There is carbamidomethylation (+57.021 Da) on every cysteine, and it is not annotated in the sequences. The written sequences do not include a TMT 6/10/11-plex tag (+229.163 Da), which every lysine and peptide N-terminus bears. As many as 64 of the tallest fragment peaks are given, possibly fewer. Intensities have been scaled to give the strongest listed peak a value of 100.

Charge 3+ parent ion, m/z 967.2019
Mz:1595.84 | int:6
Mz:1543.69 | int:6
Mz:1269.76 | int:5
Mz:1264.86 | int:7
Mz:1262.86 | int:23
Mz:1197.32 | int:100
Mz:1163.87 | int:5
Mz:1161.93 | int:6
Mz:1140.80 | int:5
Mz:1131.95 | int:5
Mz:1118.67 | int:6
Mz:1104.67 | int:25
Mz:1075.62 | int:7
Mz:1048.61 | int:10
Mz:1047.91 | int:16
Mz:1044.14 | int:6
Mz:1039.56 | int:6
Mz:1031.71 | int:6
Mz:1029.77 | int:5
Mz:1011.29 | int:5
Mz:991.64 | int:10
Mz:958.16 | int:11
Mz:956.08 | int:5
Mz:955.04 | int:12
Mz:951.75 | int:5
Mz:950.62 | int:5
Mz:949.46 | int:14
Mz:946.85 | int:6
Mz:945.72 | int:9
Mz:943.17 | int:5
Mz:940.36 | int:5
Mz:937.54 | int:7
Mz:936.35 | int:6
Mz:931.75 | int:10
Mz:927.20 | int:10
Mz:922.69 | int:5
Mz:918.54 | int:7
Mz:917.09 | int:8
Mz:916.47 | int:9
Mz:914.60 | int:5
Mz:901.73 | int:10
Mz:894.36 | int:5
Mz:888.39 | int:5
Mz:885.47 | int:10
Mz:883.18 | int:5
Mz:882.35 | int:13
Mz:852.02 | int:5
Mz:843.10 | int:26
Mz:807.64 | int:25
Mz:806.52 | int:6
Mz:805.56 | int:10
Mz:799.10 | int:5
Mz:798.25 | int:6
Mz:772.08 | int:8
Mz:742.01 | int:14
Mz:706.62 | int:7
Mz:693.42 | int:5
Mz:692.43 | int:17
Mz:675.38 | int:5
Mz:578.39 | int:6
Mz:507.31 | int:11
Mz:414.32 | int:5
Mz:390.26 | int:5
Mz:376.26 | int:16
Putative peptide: LAPAN(deam)GMPTGENVISVAELINAMK
Match confidence: fairly confident
Not ruled out: -
Formula: C121[13C]8H217N29[15N]2O39S2
Monoisotopic mass: 2898.5600 Da
Mass error: +8.2 ppm
Matched intensity: 49%
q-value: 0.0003
Species: Homo sapiens
Precursor neutral mass: 2898.584 Da
Stretches of unproven order: L1-A2, P3-M7, P8-E11, N12-V13, S15-V16
Assignments: [(1197.32, "b_22^2+"), (1104.67, "b_20^2+"), (1262.86, "b_23^2+"), (692.43, "y_4"), (376.26, "y_1"), (1047.91, "b_19^2+"), (742.01, "b_13^2+"), (507.31, "y_2"), (885.47, "b_7"), (805.56, "y_5"), (927.20, "b_17^2+"), (991.64, "b_18^2+"), (918.54, "y_6"), (578.39, "y_3"), (1595.84, "b_14"), (806.52, "y_5 isotope"), (1118.67, "y_8"), (675.38, "y_4-17"), (414.32, "b_2"), (1269.76, "b_11"), (693.42, "y_4 isotope")]

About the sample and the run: Taxonomy: Homo sapiens. Recorded for this sample: material: formalin-fixed paraffin-embedded tumour tissue; clinical group: soft tissue sarcoma; mixed: 10 sarcoma patient samples plus pooled reference; fraction: high-pH fraction 04. The proteins were cleaved with trypsin. Recorded with CID fragmentation (instrument: Orbitrap Fusion Lumos). MS2 resolution: low (0.5 m/z tolerance).